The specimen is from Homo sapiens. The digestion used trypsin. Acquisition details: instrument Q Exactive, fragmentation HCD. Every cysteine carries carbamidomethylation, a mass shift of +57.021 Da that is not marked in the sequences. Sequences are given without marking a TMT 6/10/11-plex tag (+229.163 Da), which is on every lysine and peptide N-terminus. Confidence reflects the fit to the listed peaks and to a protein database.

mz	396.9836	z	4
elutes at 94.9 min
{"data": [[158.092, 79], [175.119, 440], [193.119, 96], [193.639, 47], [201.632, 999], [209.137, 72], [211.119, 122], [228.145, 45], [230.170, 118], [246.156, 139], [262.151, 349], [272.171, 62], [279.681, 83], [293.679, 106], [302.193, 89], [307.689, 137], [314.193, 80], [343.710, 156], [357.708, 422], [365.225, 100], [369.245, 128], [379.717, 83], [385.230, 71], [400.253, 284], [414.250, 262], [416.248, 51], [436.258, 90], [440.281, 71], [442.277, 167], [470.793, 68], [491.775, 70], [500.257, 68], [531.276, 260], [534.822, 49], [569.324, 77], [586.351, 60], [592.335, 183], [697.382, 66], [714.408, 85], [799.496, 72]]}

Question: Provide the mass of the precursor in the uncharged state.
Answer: 1583.905 Da, from (m/z − 1.00728) × 4.

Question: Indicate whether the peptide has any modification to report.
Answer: No modification to report.

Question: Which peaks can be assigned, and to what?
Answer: {"175.119": "y1 +R", "201.632": "y3++ +AR", "379.717": "y6++ +LQD", "436.258": "y7++ +L", "193.639": "b1++ +R", "586.351": "b3 +AE", "293.679": "b3++", "714.408": "b4 +Q", "357.708": "b4++", "414.250": "b5++ +L", "470.793": "b6++ +L", "534.822": "b7++ +Q", "592.335": "b8++ +D", "158.092": "y1-NH3", "314.193": "y2-NH3", "385.230": "y3-NH3", "193.119": "y3-NH3++", "500.257": "y4-NH3", "491.775": "y8-NH3++", "440.281": "b2-NH3", "569.324": "b3-NH3", "697.382": "b4-NH3", "228.145": "int. AR", "230.170": "whole tag"}

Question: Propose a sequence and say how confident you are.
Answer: RAEQLLQDARR
Estimated probability: 99%
Lower-ranked matches: none

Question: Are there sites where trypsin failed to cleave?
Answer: 2 skipped, after R1 and R10.

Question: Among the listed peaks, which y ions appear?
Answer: y1, y3, y6 and y7.